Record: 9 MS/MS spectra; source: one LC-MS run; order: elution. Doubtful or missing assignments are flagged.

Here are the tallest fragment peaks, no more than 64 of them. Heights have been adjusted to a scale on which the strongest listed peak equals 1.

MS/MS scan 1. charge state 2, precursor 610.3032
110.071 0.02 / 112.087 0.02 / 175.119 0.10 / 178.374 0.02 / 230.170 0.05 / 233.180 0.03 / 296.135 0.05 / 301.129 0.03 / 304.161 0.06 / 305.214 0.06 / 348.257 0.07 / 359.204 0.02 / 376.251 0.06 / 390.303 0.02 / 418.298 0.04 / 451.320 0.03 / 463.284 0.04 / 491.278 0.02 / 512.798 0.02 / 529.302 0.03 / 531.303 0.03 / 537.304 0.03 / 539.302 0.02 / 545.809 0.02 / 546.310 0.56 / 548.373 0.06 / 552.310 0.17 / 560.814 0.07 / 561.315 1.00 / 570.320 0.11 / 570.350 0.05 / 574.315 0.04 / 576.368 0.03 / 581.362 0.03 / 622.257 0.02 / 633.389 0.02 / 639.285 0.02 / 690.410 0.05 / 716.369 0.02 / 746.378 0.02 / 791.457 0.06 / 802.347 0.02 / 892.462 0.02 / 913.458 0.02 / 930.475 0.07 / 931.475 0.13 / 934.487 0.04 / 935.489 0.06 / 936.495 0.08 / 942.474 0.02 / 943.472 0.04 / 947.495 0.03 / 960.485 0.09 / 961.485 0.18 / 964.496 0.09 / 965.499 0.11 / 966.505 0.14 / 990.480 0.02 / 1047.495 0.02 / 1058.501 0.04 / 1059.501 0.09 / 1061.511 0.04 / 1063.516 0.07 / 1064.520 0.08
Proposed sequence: (tmtpro)-ASLGGTSS(ph)R
How sure: possible, 50%
Could also be: (tmtpro)-ASLGGTS(ph)SR [unlikely, 35%]; none of these [unlikely, 15%]
Too few site-determining ions to place the modification firmly.
Fragment matches under the best match: 561.32 -> prec-H3PO4²⁺, 175.12 -> y1, 348.26 -> a1, 305.21 -> intact tag, 548.37 -> a3, 376.25 -> b1, 791.46 -> b6, 690.41 -> b5, 463.28 -> b2, 576.37 -> b3, 633.39 -> b4, 746.38 -> y8-H3PO4, 112.09 -> imm(R-NH3)

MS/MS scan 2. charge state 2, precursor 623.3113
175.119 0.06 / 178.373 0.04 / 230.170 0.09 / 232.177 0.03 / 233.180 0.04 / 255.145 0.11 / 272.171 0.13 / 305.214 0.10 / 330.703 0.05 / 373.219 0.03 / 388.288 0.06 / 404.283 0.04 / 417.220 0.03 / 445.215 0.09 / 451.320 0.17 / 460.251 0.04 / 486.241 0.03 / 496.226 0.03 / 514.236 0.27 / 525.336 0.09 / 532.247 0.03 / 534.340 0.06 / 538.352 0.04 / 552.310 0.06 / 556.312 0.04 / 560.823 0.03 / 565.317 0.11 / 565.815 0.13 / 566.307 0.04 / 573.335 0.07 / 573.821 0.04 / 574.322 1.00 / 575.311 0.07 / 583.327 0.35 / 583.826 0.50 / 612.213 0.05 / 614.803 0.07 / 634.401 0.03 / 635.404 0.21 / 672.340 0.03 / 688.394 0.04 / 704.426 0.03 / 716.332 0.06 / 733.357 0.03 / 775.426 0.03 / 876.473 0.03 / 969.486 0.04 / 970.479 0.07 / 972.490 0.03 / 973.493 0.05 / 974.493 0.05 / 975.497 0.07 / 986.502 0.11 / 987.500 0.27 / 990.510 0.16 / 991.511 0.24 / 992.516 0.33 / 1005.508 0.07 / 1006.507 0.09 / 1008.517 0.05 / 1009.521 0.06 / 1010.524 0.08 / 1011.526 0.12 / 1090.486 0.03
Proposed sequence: (tmtpro)-SNS(ph)LSTPR
How sure: possible, 50%
Could also be: (tmtpro)-S(ph)NSLSTPR [possible, 45%]
Too few site-determining ions to place the modification firmly.
Protein: Centrosomal protein of 170 kDa protein B (Cep170b, Q80U49) | Position in protein: 1099-1106
Fragment matches under the best match: 574.32 -> prec-H3PO4²⁺, 272.17 -> y2, 255.15 -> y2-NH3, 305.21 -> intact tag, 573.34 -> y5, 575.31 -> b3-H3PO4, 614.80 -> prec-NH3²⁺, 175.12 -> y1, 556.31 -> y5-NH3, 688.39 -> b4-H3PO4, 460.25 -> y4, 876.47 -> b6-H3PO4, 373.22 -> y3, 775.43 -> b5-H3PO4

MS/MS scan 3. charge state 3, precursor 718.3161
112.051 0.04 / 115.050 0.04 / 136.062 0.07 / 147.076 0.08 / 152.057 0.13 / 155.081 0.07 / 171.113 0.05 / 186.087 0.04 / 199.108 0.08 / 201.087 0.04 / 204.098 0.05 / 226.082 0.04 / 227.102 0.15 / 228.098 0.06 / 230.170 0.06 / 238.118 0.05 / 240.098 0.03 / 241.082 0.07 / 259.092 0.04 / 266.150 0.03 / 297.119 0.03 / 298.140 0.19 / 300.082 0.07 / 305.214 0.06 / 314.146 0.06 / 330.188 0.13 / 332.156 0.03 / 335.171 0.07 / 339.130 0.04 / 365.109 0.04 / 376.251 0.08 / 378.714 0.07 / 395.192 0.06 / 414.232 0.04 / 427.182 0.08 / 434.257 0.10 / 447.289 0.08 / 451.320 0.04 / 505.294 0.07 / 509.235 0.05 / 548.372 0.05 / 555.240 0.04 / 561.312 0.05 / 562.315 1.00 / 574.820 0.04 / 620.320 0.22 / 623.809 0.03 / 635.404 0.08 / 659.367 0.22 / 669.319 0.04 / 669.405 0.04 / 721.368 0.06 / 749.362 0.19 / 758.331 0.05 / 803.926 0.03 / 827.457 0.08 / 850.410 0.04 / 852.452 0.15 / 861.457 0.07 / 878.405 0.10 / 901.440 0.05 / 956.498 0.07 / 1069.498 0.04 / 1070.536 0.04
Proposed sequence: (tmtpro)-AADPPAENSS(ph)APEAEQGGA
How sure: possible, 50%
Could also be: (tmtpro)-AADPPAENS(ph)SAPEAEQGGA [possible, 45%]
Too few site-determining ions to place the modification firmly.
Protein: Y-box-binding protein 1 (Ybx1, P62960) | Position in protein: 303-321
Fragment matches under the best match: 562.32 -> b3, 659.37 -> b4, 298.14 -> int PAE, 827.46 -> b6, 376.25 -> b1, 427.18 -> int PEAE, 147.08 -> y2, 447.29 -> b2, 956.50 -> b7, 314.15 -> y4-H2O, 395.19 -> int PPAE, 305.21 -> intact tag, 204.10 -> y3, 509.24 -> int PPAEN, 758.33 -> y8, 186.09 -> y3-H2O, 555.24 -> int PEAEQ, 1070.54 -> b8, 332.16 -> y4, 266.15 -> int PPA

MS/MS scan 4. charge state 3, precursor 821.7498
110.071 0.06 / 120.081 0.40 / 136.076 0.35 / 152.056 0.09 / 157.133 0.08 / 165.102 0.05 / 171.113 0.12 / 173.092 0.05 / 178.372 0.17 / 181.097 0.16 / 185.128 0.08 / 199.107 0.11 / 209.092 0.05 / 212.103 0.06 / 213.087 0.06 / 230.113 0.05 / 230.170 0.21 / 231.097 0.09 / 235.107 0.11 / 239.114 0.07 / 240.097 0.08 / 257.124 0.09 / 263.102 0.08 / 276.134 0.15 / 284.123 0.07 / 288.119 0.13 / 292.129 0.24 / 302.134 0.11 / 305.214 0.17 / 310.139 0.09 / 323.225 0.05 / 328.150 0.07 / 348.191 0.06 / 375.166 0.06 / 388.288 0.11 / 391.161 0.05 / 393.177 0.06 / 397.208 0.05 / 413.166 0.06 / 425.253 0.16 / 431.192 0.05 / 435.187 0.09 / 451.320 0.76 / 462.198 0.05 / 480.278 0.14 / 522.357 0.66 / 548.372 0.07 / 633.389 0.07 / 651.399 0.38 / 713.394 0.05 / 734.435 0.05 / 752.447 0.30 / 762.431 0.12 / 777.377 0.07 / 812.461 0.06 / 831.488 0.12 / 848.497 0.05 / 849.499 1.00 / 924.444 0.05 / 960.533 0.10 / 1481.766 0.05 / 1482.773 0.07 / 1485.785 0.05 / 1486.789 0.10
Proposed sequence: ALYQTEAFTADFQQPTEAK(tmtpro)
How sure: confident, 99%
Could also be: nothing close
Modifications: a TMTpro tag on K19 | Mass error: -0.6 ppm | Intensity explained: 81% | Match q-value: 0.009 | Protein: Serine protease inhibitor A3K (Serpina3k, P07759) | Position in protein: 158-176 | Stretches of unproven order: A1-L2, Q4-A7, T9-Q14
Fragment matches: 849.50 -> y5, 451.32 -> y1, 522.36 -> y2, 120.08 -> imm(F), 651.40 -> y3, 136.08 -> imm(Y), 752.45 -> y4, 292.13 -> int YQ, 305.21 -> intact tag, 425.25 -> y5²⁺, 181.10 -> int PT-H2O, 276.13 -> int FQ, 480.28 -> y6-H2O²⁺, 288.12 -> int TAD, 831.49 -> y5-H2O, 171.11 -> int PT-CO, 235.11 -> int DF-CO, 302.13 -> int TEA, 199.11 -> int PT, 960.53 -> y6-NH3, 231.10 -> int TE, 257.12 -> int QQ, 310.14 -> int PTE-H2O, 435.19 -> int FTAD, 157.13 -> a2, 185.13 -> b2, 263.10 -> int DF, 633.39 -> y3-H2O, 328.15 -> int PTE, 777.38 -> b7, 284.12 -> int TEA-H2O, 375.17 -> int YQT-H2O, 213.09 -> int TE-H2O, 212.10 -> int QT-H2O, 393.18 -> int YQT, 348.19 -> b3, 230.11 -> int QT, 734.44 -> y4-H2O, 924.44 -> b8, 462.20 -> int ADFQ, 391.16 -> int DFQ, 173.09 -> int TA

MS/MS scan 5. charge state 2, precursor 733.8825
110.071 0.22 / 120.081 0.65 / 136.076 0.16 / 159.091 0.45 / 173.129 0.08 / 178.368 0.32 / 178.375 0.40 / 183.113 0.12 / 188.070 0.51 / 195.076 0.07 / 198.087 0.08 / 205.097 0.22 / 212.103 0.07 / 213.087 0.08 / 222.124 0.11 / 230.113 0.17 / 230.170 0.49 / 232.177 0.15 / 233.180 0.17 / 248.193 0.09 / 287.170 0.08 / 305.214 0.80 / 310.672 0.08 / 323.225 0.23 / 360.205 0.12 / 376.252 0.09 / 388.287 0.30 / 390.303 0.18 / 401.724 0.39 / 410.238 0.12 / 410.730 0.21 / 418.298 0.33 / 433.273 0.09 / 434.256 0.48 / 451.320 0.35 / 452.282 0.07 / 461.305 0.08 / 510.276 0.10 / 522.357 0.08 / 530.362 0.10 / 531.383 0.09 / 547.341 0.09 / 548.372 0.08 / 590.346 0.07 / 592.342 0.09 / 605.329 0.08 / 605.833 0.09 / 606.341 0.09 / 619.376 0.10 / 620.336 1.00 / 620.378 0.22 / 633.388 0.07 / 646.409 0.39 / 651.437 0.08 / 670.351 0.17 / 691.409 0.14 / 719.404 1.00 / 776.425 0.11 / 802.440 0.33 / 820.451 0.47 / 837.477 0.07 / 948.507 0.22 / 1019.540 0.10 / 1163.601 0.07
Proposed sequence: (tmtpro)-EWVTQASGVW
How sure: confident, 99%
Could also be: nothing close
Modifications: a TMTpro tag on the N-terminus | Mass error: -1.5 ppm | Intensity explained: 38% | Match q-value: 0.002 | Protein: Carboxypeptidase A1 (Cpa1, Q7TPZ8) | Position in protein: 182-191 | Stretches of unproven order: S7-G8
Fragment matches: 620.34 -> b2, 719.40 -> b3, 305.21 -> intact tag, 434.26 -> b1, 820.45 -> b4, 159.09 -> imm(W), 802.44 -> b4-H2O, 205.10 -> y1, 948.51 -> b5, 691.41 -> a3, 1019.54 -> b6, 592.34 -> a2, 1163.60 -> b8

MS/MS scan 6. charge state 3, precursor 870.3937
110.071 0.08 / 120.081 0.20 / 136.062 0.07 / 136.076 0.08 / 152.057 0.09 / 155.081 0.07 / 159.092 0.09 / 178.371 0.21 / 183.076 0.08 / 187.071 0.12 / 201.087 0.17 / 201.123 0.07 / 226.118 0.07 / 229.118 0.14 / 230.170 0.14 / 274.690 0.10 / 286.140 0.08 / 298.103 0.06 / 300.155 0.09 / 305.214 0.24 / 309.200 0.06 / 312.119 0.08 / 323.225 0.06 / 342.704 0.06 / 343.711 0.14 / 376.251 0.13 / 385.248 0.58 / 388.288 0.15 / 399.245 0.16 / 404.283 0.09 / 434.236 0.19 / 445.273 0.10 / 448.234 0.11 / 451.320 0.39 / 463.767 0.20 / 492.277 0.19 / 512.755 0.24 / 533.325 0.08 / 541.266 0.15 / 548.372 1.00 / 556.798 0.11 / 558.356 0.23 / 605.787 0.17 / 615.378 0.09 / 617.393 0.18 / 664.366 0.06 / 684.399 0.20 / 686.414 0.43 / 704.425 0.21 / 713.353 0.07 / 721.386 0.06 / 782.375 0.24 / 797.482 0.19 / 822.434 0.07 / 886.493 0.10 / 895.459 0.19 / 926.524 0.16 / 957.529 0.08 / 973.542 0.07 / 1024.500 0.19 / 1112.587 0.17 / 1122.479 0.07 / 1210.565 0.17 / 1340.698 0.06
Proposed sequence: (tmtpro)-AS(ph)LGS(ph)LEGEVEAEASS(ph)PK(tmtpro)
How sure: confident, 98%
Could also be: nothing close
Modifications: a TMTpro tag on the N-terminus, phosphorylation on S2, phosphorylation on S5, phosphorylation on S16 and a TMTpro tag on K18 | Mass error: -0.6 ppm | Intensity explained: 39% | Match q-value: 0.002 | Protein: AHNAK nucleoprotein (Ahnak, E9Q616) | Position in protein: 5521-5538 | Stretches of unproven order: S2-G4, S5-E7, G8-S16
Fragment matches: 548.37 -> y2, 451.32 -> y1, 782.38 -> b5-H3PO4, 305.21 -> intact tag, 558.36 -> b3-H3PO4, 704.43 -> y4-H3PO4, 1024.50 -> b7-H3PO4, 895.46 -> b6-H3PO4, 617.39 -> y3-H3PO4, 1210.57 -> b9-H3PO4, 376.25 -> b1, 274.69 -> y2²⁺, 445.27 -> b2-H3PO4, 615.38 -> b4-H3PO4, 300.16 -> int LEG, 286.14 -> int GEV, 713.35 -> b4, 1122.48 -> b7, 309.20 -> y3-H3PO4²⁺

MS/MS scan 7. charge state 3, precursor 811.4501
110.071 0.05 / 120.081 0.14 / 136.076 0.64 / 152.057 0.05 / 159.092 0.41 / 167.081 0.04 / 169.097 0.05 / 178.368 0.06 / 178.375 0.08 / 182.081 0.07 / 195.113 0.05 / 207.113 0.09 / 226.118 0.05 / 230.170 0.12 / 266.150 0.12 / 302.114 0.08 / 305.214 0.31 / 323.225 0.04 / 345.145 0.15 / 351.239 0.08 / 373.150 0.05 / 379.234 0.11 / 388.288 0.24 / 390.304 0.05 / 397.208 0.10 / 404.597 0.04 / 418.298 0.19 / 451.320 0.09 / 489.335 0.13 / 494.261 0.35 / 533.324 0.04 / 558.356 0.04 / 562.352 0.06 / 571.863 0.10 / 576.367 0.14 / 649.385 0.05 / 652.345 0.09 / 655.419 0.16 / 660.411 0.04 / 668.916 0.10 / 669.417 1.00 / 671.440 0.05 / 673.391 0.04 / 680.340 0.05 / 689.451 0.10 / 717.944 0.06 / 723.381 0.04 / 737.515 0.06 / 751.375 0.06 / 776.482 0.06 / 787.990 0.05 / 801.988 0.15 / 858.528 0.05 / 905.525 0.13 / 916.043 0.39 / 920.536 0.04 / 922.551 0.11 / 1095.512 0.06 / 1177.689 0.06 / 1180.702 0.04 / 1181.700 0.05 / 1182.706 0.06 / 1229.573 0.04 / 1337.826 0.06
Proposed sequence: (tmtpro)-LASLSEK(tmtpro)PPAIDWAYY
How sure: confident, 99%
Could also be: nothing close
Modifications: a TMTpro tag on the N-terminus and a TMTpro tag on K7 | Mass error: +0.0 ppm | Intensity explained: 70% | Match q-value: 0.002 | Protein: ATP synthase peripheral stalk subunit d, mitochondrial (Atp5pd, Q9DCX2) | Position in protein: 42-57 | Stretches of unproven order: P9-A10, W13-A14
Fragment matches: 669.42 -> b7²⁺, 136.08 -> imm(Y), 159.09 -> imm(W), 916.04 -> b12²⁺, 494.26 -> int PPAID, 305.21 -> intact tag, 418.30 -> b1, 345.15 -> y2, 801.99 -> b10²⁺, 576.37 -> b3, 489.34 -> b2, 905.53 -> b6, 266.15 -> int PPA, 379.23 -> int PPAI, 689.45 -> b4, 397.21 -> int PAID, 302.11 -> int DW, 182.08 -> y1, 1337.83 -> b7, 717.94 -> b8²⁺, 1095.51 -> y9, 776.48 -> b5, 562.35 -> int EK(tmtpro), 373.15 -> int DWA, 649.39 -> int SEK(tmtpro), 195.11 -> int PP, 858.53 -> b11²⁺, 680.34 -> int PPAIDW, 169.10 -> int PA, 671.44 -> b4-H2O, 390.30 -> a1, 558.36 -> b3-H2O, 660.41 -> b7-H2O²⁺

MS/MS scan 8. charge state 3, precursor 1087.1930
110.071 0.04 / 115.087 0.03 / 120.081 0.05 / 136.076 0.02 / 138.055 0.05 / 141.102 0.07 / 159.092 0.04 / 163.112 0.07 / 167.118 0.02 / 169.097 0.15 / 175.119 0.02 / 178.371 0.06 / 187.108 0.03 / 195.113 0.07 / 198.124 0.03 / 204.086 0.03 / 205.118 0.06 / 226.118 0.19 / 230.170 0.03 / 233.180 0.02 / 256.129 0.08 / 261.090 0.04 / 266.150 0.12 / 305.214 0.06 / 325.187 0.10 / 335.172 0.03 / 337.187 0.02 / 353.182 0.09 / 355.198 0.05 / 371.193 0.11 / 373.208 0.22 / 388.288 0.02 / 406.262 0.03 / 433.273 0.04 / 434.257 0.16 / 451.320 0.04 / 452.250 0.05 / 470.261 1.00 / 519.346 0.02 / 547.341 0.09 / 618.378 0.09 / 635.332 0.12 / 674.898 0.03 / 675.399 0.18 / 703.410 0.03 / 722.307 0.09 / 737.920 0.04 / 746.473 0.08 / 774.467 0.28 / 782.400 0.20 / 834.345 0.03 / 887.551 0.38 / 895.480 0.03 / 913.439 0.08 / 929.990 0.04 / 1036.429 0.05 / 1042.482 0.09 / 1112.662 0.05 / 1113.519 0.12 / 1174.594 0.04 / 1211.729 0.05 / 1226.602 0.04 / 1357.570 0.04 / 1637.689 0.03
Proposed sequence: (tmtpro)-ELAGVLPQVHGS(ph)WESLNEDWSAPPASV
How sure: confident, 98%
Could also be: nothing close
Modifications: a TMTpro tag on the N-terminus and phosphorylation on S12 | Mass error: +0.4 ppm | Intensity explained: 72% | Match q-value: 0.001 | Protein: CDC42 effector protein 1 (Cdc42ep1, A0A0R4J0S1) | Position in protein: 357-383 | Stretches of unproven order: P7-Q8, S12-A22, P24-A25, S26-V27
Fragment matches: 470.26 -> y5, 887.55 -> b6, 774.47 -> b5, 373.21 -> y4, 226.12 -> int PQ, 675.40 -> b4, 434.26 -> b1, 169.10 -> int AP, 266.15 -> int APP, 325.19 -> int PQV, 618.38 -> b3, 353.18 -> int SAPP, 547.34 -> b2, 746.47 -> a5, 256.13 -> int SAP, 195.11 -> int PP, 141.10 -> int AP-CO, 305.21 -> intact tag, 205.12 -> y2, 452.25 -> y5-H2O, 1211.73 -> b9, 1112.66 -> b8, 355.20 -> y4-H2O, 1174.59 -> b19-H3PO4²⁺, 110.07 -> imm(H), 159.09 -> imm(W), 737.92 -> b12-H3PO4²⁺, 895.48 -> b14-H3PO4²⁺, 674.90 -> b10²⁺, 406.26 -> a1, 703.41 -> b11²⁺, 187.11 -> y2-H2O, 198.12 -> int PQ-CO, 167.12 -> int PP-CO, 519.35 -> a2, 337.19 -> int APPA

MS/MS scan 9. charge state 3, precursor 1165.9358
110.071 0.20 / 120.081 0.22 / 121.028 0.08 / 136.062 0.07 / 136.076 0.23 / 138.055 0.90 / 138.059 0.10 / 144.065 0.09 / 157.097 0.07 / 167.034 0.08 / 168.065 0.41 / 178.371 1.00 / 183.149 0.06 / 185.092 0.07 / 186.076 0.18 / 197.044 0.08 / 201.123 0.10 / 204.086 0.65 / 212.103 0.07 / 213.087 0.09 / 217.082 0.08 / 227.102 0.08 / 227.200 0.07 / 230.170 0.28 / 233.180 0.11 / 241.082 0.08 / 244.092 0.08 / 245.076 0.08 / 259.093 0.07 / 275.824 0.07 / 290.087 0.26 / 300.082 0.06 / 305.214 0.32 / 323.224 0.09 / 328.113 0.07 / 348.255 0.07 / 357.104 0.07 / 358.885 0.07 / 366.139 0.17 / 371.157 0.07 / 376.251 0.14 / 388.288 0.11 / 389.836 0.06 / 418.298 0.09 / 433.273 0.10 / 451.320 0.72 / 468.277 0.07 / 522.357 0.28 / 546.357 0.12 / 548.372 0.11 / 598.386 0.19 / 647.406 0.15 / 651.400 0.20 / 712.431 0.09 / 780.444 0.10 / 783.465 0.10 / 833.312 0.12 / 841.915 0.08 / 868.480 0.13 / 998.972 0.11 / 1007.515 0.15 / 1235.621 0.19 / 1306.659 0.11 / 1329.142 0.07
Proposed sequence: (tmtpro)-AGLTMNDIDAFEFHEAFSGQILANFK(tmtpro) isolated at M+1
How sure: probable, 90%
Could also be: nothing close
Modifications: a TMTpro tag on the N-terminus and a TMTpro tag on K26 | Intensity explained: 27% | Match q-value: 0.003 | Protein: Trifunctional enzyme subunit beta, mitochondrial (Hadhb, Q99JY0) | Position in protein: 367-392 | Stretches of unproven order: M5-D7, I8-D9, F11-L22
Fragment matches: 451.32 -> y1, 305.21 -> intact tag, 120.08 -> imm(F), 110.07 -> imm(H), 1235.62 -> b9, 598.39 -> y2, 1007.52 -> b7, 647.41 -> b4, 376.25 -> b1, 546.36 -> b3, 1306.66 -> b10, 433.27 -> b2, 783.47 -> y4, 712.43 -> y3, 348.26 -> a1

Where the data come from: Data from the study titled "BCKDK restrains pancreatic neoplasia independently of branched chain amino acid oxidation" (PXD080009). Biological source: Mus musculus. The sample: material: pancreas tissue; extract: phosphopeptide enrichment (Fe-NTA). Digestion was done with trypsin. MS2 spectra: HCD, acquired on Orbitrap Fusion Lumos.